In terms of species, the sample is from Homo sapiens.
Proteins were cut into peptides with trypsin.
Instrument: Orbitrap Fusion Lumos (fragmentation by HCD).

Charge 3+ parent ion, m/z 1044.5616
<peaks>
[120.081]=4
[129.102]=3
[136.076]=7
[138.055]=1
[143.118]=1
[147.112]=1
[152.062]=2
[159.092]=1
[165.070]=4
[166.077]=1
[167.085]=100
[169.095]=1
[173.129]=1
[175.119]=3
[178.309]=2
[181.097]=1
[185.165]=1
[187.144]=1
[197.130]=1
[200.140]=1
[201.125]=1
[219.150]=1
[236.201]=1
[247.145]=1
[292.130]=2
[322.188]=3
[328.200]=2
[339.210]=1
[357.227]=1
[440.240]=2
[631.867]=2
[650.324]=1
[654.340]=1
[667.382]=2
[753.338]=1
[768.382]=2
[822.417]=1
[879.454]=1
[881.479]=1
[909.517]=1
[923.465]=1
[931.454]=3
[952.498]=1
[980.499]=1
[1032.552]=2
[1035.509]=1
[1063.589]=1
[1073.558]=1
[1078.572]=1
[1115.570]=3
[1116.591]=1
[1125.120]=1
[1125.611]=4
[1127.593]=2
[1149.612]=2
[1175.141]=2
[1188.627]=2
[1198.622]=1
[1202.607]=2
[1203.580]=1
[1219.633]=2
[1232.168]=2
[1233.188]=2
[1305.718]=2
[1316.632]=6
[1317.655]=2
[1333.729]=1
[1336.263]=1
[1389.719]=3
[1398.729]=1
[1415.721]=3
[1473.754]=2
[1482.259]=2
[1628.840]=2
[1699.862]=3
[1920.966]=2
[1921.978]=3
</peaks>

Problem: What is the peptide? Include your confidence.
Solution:
* VFESIGKFGLALAVAGGVVNSALYNVDAGHR | confident, 99%

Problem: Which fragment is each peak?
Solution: {"imm. F": 120.081, "imm. Y": 136.076, "y1": 175.119, "a2": 219.150, "b2": 247.145, "y4": 440.240, "b12^2": 631.867, "y12-NH3^2": 650.324, "y6": 654.340, "b13^2": 667.382, "y7": 768.382, "y8": 931.454, "y10": 1115.570, "b11": 1149.612, "y11": 1202.607, "y12": 1316.632, "b13": 1333.729, "y13": 1415.721, "y16": 1628.840, "y17": 1699.862}

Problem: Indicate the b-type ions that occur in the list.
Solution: b2, b11, b12 and b13.

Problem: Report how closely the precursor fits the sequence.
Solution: Referenced to the computed m/z of 1044.5594, the error is +2.1 ppm.

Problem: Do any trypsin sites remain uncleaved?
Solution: Missed cleavage count: 1; located after K7.